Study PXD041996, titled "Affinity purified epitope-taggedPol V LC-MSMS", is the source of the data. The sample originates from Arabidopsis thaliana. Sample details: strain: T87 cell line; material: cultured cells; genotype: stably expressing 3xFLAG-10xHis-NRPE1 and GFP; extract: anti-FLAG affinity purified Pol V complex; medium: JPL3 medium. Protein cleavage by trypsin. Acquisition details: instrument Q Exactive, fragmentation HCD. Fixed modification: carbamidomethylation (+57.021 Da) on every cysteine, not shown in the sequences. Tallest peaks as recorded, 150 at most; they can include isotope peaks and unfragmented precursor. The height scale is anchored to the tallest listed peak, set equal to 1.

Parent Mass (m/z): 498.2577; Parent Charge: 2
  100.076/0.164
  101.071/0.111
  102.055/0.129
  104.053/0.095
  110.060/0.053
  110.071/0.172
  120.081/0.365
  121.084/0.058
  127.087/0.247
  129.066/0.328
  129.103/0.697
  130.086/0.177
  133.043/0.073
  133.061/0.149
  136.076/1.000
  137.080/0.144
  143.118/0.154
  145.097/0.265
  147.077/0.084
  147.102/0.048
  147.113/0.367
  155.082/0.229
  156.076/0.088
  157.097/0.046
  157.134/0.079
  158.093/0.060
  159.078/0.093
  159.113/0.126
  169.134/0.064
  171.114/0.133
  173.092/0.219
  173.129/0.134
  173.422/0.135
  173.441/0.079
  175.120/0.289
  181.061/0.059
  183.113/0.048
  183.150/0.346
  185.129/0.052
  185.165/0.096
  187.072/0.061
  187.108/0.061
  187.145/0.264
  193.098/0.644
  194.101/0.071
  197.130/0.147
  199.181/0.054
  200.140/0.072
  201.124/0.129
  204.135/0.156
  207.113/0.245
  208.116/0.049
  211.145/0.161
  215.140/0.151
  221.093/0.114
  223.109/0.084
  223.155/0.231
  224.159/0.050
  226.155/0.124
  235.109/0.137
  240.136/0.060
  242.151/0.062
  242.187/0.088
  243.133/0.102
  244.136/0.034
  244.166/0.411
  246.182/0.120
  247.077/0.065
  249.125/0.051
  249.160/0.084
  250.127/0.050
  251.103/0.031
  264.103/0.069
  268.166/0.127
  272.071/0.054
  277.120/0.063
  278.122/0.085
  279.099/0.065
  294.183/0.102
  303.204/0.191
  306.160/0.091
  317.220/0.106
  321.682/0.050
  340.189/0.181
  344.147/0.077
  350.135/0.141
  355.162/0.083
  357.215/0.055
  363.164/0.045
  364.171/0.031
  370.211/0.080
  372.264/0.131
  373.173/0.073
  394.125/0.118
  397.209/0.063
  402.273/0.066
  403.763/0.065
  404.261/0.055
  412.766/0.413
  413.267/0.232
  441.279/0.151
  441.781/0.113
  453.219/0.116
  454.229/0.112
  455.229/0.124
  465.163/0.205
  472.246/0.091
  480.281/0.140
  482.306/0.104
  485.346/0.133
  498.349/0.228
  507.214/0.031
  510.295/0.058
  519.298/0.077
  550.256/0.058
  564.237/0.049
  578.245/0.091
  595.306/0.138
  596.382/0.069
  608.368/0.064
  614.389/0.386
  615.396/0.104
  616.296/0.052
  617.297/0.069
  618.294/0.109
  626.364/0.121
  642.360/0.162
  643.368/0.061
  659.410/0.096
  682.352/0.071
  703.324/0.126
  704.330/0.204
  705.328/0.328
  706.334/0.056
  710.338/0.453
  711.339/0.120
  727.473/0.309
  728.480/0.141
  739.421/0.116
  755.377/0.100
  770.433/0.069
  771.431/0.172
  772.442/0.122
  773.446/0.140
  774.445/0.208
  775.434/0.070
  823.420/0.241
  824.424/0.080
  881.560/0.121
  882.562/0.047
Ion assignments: y1-H2O 129.10; y1-NH3 130.09; Y immonium 136.08; Y immonium 13C 137.08; a2 145.10; y1 147.11; b2-H2O 155.08; b2 173.09; y2 246.18; b3-H2O 268.17; y3 317.22; int. LDD 344.15; int. DYA 350.14; int. DDY 394.13; y8-NH3^2+ 454.23; int. DDYA 465.16; y4 480.28; int. LDDY 507.21; y5 595.31; y6 710.34; y6 13C 711.34; y7 823.42; y7 13C 824.42
Match: ATLDDYAVK
Certainty: 99%
PTMs: none
Formula: C44H70N10O16
Monoisotopic mass: 994.4971 Da
Share of listed intensity explained: 25%
Bonds covered: 7 of 8
Measured neutral mass: 994.501 Da
Residues whose order the peaks leave open: A1-T2